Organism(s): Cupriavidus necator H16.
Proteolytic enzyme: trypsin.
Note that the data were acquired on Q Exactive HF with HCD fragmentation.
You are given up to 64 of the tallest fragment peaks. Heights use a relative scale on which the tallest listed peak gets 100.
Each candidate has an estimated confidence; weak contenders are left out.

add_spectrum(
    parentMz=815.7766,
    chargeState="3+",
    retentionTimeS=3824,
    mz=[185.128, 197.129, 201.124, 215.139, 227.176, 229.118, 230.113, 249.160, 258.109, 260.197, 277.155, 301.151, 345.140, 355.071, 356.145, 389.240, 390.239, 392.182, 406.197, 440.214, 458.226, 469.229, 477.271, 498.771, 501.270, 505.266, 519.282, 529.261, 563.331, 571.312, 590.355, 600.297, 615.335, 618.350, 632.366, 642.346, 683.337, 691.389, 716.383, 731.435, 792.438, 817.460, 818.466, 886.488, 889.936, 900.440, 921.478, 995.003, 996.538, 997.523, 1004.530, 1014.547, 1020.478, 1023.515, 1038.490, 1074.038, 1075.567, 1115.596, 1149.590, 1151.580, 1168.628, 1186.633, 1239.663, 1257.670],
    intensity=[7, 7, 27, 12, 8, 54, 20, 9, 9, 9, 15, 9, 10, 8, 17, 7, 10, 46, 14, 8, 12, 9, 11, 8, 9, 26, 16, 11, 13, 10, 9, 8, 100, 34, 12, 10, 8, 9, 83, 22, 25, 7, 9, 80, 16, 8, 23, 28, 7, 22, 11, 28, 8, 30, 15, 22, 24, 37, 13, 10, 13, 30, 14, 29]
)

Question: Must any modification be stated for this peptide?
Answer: No modifications to list.

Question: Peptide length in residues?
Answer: 23 residues in total.

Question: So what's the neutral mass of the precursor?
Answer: 2444.308 Da; that is (m/z − 1.00728) times 3.

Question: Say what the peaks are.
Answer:
260.197: y2 +LK
389.240: y3 +E
615.335: y5 +PE
716.383: y6 +T
886.488: y8 +AV
1014.547: y9 +Q
1115.596: y10 +T
1186.633: y11 +A
1257.670: y12 +A
229.118: b2 +VE
392.182: b3 +Y
505.266: b4 +L
618.350: b5 +L
731.435: b6 +L
818.466: b7 +S
1004.530: b9 +GE
1075.567: b10 +A
996.538: y9-H2O
997.523: y9-NH3
498.771: y9-H2O++
1168.628: y11-H2O
1239.663: y12-H2O
201.124: a2
477.271: a4
590.355: a5
185.128: internal AL
227.176: internal LL
230.113: internal TQ
249.160: internal YL-CO
258.109: internal GEA
277.155: internal YL
301.151: internal ATQ
345.140: internal SGEA
356.145: internal PEE
390.239: internal YLL
406.197: internal EYL
469.229: internal PEEL
519.282: internal EYLL

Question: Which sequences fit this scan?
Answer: VEYLLLSGEALAATQAVTPEELK
Posterior probability: 0.99

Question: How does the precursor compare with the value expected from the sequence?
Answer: Compared with the calculated m/z (815.7756), the error amounts to +1.2 ppm.